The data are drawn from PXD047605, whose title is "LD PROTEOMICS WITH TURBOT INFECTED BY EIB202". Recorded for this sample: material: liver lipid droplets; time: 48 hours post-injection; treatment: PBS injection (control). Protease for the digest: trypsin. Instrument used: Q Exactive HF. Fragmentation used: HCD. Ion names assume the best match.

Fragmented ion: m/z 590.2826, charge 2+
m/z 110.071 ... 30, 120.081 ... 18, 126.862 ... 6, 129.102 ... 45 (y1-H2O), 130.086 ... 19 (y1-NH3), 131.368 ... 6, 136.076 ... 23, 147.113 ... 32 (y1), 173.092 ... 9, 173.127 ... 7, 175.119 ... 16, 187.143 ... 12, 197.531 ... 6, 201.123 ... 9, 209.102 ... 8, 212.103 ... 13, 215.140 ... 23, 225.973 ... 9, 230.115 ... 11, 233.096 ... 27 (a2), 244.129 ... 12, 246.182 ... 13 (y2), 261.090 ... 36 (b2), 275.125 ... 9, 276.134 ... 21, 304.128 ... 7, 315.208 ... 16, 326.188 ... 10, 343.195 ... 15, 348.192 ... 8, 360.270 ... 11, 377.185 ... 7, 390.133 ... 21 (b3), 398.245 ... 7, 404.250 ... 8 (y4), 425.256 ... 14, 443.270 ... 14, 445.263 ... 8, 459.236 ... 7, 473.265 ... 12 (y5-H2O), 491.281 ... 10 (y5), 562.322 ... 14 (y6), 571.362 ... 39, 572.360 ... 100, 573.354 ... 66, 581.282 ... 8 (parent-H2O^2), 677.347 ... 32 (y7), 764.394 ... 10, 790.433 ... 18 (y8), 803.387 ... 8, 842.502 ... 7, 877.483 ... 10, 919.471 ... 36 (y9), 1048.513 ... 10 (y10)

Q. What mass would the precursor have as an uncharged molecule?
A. Take the m/z, subtract 1.00728, multiply what remains by 2, and you get 1178.551 Da.

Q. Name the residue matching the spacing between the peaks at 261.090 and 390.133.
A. The step is 129.043; glutamate (E) has residue mass 129.043 and matches it.

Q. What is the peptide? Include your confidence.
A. MEEIDASSAVK (99%)

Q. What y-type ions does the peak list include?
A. y1, y2, y4, y5, y6, y7, y8, y9 and y10.

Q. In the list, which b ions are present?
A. b2 and b3.

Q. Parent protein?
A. TAR DNA-binding protein 43 (tardbpb, A0A8D3B1B7), residues 86 to 96; it is shared, with other genes numbering 2.

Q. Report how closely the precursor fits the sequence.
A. The error is +1.5 ppm relative to the theoretical m/z of 590.2817.